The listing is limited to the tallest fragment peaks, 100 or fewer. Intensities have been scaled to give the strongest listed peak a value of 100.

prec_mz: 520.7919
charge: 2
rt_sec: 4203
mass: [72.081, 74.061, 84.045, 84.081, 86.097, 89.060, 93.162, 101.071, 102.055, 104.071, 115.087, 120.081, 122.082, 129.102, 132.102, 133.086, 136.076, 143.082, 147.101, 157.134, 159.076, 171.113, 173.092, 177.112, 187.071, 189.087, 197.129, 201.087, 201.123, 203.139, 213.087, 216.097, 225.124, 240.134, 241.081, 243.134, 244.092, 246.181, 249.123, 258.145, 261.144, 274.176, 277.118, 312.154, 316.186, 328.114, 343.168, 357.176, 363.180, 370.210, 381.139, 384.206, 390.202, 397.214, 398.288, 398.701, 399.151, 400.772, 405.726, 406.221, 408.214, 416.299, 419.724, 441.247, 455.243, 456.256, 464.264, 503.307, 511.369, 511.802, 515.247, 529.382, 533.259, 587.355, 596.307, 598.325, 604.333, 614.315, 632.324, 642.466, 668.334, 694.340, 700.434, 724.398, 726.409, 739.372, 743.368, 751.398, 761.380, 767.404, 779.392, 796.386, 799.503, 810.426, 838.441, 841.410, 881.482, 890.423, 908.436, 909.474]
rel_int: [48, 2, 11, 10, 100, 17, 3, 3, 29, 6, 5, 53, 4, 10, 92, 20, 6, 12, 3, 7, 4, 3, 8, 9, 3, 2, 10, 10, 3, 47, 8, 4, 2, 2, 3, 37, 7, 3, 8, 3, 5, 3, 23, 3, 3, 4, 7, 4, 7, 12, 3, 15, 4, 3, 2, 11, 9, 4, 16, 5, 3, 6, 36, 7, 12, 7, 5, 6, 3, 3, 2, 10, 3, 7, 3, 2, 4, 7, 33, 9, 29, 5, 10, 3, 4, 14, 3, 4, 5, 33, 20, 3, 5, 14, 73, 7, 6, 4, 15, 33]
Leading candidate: GERIPDVAAL - 0.99
PTMs: none
Precursor mass error: +2.9 ppm
Bond coverage: 6 of 9
From protein: Renin receptor (ATP6AP2, O75787)
Protein positions: 39-48
Taxon: Homo sapiens
Ions assigned: immonium V 72.081; immonium E-H2O 84.045; immonium L/I 86.097; immonium E 102.055; AA-CO internal 115.087; y1 132.102; AA internal 143.082; a2 159.076; VA internal 171.113; b2 187.071; y2 203.139; PD internal 213.087; y3 274.176; PDV internal 312.154; DVAA internal 357.176; b7 2+ 384.206; b8 2+ 419.724; b9 2+ 455.243; b4 456.256; b6 668.334; b7 767.404; b8 838.441; a9 881.482; b9 909.474
Probably mixed in: KESSTVFEL (2+, m/z 520.27): b2 258.145; y2 261.144; y3 408.214; b5 533.259; b6 632.324; b7 779.392; b8 908.436

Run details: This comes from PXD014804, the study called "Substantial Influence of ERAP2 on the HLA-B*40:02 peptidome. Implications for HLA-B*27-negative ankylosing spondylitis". Sample organism: Homo sapiens. The study asks how the aminopeptidase ERAP2 shapes the peptide repertoire presented by HLA-B*40:02, an MHC class I allele linked to ankylosing spondylitis. HLA-B*40:02-bound peptides from wild-type and CRISPR ERAP2-knockout C1R-B*40:02 transfectant cells were compared by label-free quantitative LC-MS/MS, with three independent preparations per cell line. The sample: strain: HMy2.C1R transfected with HLA-B*40:02; material: B lymphoblastoid cells; extract: HLA class I-bound peptides (W6/32 immunoaffinity, acid elution). The spectra come from peptides that were not subjected to protease digestion. Fragmentation was carried out by HCD, with Q Exactive as the instrument.